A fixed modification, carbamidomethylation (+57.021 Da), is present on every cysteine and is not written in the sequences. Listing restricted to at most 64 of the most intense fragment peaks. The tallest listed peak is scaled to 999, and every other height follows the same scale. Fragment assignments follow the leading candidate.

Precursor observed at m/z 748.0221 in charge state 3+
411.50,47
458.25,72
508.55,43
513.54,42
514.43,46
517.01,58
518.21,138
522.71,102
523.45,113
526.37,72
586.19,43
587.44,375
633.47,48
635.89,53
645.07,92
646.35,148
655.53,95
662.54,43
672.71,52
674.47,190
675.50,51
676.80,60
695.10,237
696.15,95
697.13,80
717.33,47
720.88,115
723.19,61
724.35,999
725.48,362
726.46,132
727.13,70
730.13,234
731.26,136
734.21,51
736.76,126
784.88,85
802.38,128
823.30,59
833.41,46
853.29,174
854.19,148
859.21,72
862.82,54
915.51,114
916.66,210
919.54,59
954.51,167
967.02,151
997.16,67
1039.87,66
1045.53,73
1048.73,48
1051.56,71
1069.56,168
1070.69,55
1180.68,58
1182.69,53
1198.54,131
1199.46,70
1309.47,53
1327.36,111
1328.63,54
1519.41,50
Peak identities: 526.37 [y4], 724.35 [y6], 853.29 [y7], 954.51 [y8], 1069.56 [y9], 1198.54 [y10], 1327.36 [y11], 720.88 [y12^2], 784.88 [y14^2], 862.82 [y16^2], 919.54 [y17^2], 518.21 [b4], 674.47 [b6], 802.38 [b8], 915.51 [b9], 458.25 [b9^2], 522.71 [b10^2], 587.44 [b11^2], 645.07 [b12^2], 695.10 [b13^2], 859.21 [b16^2], 916.66 [b17^2], 967.02 [b18^2], 1051.56 [y9-H2O], 655.53 [y11-H2O^2], 635.89 [b12-H2O^2], 646.35 [a6], 675.50 [b6 isotope], 725.48 [y6 isotope], 1070.69 [y9 isotope], 1199.46 [y10 isotope]
Matches:
* M(ox)KELGVGAIEEDTEPTDTYK 99%
Modifications: oxidation on M1
Chemical formula: C95H152N22O38S
Monoisotopic mass: 2241.0359 Da
Mass error: +3.8 ppm
Explained intensity: 67%
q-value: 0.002
Taxon: Trypanosoma brucei
Neutral mass: 2241.044 Da

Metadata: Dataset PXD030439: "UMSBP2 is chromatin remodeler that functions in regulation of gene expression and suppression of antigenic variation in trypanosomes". Source species: Trypanosoma brucei. The proteins had been digested by trypsin. Recorded with CID fragmentation (instrument: LTQ Orbitrap). Low-resolution MS/MS; allow 0.5 m/z on fragment masses.